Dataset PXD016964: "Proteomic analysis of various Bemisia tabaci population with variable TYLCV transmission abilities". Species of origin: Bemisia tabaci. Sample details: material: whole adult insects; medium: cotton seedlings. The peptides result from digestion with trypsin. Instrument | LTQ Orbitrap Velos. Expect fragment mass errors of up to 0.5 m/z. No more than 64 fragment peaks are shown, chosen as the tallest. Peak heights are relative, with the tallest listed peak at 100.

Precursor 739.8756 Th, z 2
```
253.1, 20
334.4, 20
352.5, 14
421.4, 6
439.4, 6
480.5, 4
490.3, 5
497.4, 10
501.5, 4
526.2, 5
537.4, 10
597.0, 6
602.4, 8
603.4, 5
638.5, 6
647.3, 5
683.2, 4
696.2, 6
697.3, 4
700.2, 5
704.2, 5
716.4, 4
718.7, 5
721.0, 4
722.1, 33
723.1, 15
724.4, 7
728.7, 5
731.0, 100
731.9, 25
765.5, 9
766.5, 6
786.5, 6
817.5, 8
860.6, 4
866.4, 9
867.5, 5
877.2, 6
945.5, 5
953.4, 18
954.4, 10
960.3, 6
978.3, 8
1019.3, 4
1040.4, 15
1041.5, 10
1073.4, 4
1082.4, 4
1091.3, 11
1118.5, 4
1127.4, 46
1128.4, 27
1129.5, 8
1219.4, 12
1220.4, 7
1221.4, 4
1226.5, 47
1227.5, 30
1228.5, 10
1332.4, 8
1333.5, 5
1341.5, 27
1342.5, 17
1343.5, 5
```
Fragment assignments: 602.4 (y5) | 765.5 (y6) | 866.4 (y7) | 953.4 (y8) | 1040.4 (y9) | 1127.4 (y10) | 1226.5 (y11) | 1341.5 (y12) | 253.1 (b2) | 526.2 (b5) | 877.2 (b8) | 978.3 (b9) | 1091.3 (b10) | 1219.4 (b11) | 1332.4 (b12) | 696.2 (b7-H2O) | 960.3 (b9-H2O) | 1073.4 (b10-H2O) | 731.0 (precursor-H2O²⁺) | 766.5 (y6+i) | 867.5 (y7+i) | 954.4 (y8+i) | 1041.5 (y9+i) | 1128.4 (y10+i) | 1220.4 (b11+i) | 1227.5 (y11+i) | 1333.5 (b12+i) | 1342.5 (y12+i)
Proposed peptide: HDVSSSTYTLQIK (confident, 99%)
Elemental formula: C64H103N17O23
Theoretical neutral mass: 1477.7413 Da
Mass error: -3.1 ppm
Bonds covered: 12 of 12
Neutral mass: 1477.737 Da
Order not shown by the fragments: none